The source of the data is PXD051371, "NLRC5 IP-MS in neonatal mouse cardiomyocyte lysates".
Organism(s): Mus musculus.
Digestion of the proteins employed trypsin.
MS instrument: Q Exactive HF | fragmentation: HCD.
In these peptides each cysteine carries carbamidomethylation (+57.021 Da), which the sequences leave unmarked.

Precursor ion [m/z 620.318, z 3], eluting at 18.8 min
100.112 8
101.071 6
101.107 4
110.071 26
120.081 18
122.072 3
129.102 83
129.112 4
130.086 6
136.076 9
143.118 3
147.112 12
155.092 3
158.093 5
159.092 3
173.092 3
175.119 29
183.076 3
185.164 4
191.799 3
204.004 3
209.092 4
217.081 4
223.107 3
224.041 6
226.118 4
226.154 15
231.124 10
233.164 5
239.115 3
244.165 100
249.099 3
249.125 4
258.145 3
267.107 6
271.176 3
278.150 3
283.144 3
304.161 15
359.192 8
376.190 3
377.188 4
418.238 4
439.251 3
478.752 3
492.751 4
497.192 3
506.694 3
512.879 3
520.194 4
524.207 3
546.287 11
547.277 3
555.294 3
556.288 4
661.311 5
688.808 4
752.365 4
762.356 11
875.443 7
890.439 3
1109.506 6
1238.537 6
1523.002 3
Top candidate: LKNKHEAM(+31.99)ITDLEER
ID confidence: 90%
Also possible: none
Theoretical neutral mass: 1857.9255 Da
Bond coverage: 9 of 14
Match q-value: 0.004
Species: Mus musculus
Precursor neutral mass: 1857.932 Da
Residues whose order the peaks leave open: L1-N3, K4-H5, A7-M8, L12-E13
Fragment assignments: 101.107 is imm. K | 110.071 is imm. H | 129.112 is imm. R | 158.093 is y1-NH3 | 175.119 is y1 | 304.161 is y2 | 492.751 is b8 2+ | 546.287 is y4 | 661.311 is y5 | 752.365 is y12 2+ | 762.356 is y6 | 875.443 is y7 | 1109.506 is y9 | 1238.537 is y10